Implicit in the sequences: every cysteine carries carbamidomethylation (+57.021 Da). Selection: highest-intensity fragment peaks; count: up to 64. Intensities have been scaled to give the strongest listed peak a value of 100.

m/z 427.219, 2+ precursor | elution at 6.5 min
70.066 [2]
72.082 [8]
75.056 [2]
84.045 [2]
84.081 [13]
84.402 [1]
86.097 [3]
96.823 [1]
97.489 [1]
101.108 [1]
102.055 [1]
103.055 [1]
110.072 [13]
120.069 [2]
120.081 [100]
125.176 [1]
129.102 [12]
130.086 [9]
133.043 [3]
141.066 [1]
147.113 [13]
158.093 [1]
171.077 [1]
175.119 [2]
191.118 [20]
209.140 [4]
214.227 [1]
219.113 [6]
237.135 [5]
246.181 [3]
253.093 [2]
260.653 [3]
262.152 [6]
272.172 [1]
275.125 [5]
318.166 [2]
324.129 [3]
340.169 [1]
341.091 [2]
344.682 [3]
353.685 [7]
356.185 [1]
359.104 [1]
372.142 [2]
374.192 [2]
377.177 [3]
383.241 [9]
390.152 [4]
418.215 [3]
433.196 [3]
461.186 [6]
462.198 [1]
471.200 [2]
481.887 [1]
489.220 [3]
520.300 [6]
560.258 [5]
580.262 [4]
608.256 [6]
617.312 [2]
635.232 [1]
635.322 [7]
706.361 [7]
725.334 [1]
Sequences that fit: {"FADHHVK": 0.99}
PTMs: none; Theoretical neutral mass: 852.4242 Da; Backbone bonds with an ion: 6 of 6; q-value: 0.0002; Measured neutral mass: 852.423 Da
Assigned peaks: F immonium 120.08, a2+ 191.12, K-NH3 immonium 84.08, H immonium 110.07, y1+ 147.11, y1-H2O+ 129.10, y3+ 383.24, y1-NH3+ 130.09, V immonium 72.08, y6++ 353.69, y6+ 706.36, y5+ 635.32, b2+ 219.11, y4+ 520.30, b5+ 608.26, int. ADHH 461.19, int. HH 275.13, int. HV 237.14, int. DHH 390.15, int. HV-CO 209.14, a5+ 580.26, int. ADH 324.13, y2+ 246.18, y6-H2O++ 344.68, prec-H2O++ 418.22, int. DHHV 489.22, y4++ 260.65, y5++ 318.17, int. DH 253.09, b4+ 471.20, y5-H2O+ 617.31, int. HHV 374.19, K immonium 101.11

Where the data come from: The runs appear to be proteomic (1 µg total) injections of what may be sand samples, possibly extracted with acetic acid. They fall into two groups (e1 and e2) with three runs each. Protein cleavage by trypsin. Peptides were fragmented with HCD.